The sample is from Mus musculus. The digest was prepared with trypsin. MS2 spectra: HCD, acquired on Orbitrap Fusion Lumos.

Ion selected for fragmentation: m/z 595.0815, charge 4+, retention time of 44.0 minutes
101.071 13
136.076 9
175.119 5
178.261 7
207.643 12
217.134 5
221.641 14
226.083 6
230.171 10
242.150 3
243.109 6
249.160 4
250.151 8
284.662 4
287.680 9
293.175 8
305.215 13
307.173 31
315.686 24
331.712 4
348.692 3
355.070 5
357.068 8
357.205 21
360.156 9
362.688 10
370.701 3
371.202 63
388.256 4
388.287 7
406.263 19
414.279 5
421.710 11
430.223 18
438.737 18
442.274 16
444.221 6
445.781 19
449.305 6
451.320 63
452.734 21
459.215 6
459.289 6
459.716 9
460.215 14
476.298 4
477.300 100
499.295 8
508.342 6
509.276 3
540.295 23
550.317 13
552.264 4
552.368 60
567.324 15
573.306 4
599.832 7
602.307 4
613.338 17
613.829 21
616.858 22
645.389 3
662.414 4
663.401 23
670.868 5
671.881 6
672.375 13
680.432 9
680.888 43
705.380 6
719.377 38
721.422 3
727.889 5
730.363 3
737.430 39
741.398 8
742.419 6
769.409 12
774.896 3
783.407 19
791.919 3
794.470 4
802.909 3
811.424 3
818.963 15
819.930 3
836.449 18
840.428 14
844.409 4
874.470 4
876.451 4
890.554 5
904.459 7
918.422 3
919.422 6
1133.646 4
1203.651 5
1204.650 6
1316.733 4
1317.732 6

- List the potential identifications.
  [TMTpro]-HGNQYIQVNEPWK[TMTpro]R
P(correct): 0.99
Runners-up: none in contention

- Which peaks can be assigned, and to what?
  y1 175.119
y4 890.554
y4^2 445.781
y6 1133.646
y6^2 567.324
y7^2 616.858
y8^2 680.888
y9^2 737.430
y10^2 818.963
b1 442.274
b1^2 221.641
b2 499.295
b2^2 250.151
b3 613.338
b3^2 307.173
b4 741.398
b4^2 371.202
b5 904.459
b5^2 452.734
b6^2 509.276
b7^2 573.306
y8-18^2 671.881
y8-17^2 672.375
y11-17^2 874.470
b4-17^2 362.688
b5-17^2 444.221
b8-18^2 613.829
a1 414.279
imm. Q 101.071
imm. Y 136.076
intact tag 305.215